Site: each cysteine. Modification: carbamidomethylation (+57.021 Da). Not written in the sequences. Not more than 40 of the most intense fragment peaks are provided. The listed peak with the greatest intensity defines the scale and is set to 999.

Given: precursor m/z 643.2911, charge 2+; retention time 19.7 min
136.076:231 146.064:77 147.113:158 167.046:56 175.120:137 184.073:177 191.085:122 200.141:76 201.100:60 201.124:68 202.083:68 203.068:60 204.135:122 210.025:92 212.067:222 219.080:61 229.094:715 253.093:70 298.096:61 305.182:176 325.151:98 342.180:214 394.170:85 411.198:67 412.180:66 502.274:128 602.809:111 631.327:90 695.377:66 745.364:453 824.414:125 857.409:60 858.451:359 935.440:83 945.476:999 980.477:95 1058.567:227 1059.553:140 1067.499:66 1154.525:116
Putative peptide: MSDQEYNITGK - near certain
Calculated mass: 1284.5656 Da
Precursor mass error: +1.6 ppm
Backbone bonds with an ion: 7 of 10
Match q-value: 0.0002
Measured neutral mass: 1284.568 Da
Termini: one end was not made by the enzyme
Annotated peaks:
136.076 231 immonium Y
146.064 77 n/a
147.113 158 y1
167.046 56 n/a
175.120 137 n/a
184.073 177 n/a
191.085 122 a2
200.141 76 n/a
201.100 60 n/a
201.124 68 n/a
202.083 68 n/a
203.068 60 n/a
204.135 122 y2
210.025 92 n/a
212.067 222 n/a
219.080 61 b2
229.094 715 n/a
253.093 70 n/a
298.096 61 n/a
305.182 176 y3
325.151 98 n/a
342.180 214 n/a
394.170 85 n/a
411.198 67 n/a
412.180 66 n/a
502.274 128 n/a
602.809 111 n/a
631.327 90 n/a
695.377 66 y6
745.364 453 n/a
824.414 125 y7
857.409 60 n/a
858.451 359 n/a
935.440 83 y8-NH3
945.476 999 n/a
980.477 95 n/a
1058.567 227 n/a
1059.553 140 n/a
1067.499 66 y9
1154.525 116 y10

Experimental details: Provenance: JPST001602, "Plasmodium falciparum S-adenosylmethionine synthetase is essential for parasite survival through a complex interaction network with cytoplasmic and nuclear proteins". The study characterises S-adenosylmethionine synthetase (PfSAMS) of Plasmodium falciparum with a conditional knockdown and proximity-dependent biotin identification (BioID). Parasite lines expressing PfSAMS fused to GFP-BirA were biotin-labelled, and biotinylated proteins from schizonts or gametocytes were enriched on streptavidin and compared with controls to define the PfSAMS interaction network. Sample conditions: organism: Plasmodium falciparum; strain: NF54; extract: streptavidin pull-down of biotinylated proteins; method: nanoLC-MS/MS Orbitrap Exploris 480 DDA positive mode. enzyme=trypsin. Peptide fragmentation: HCD.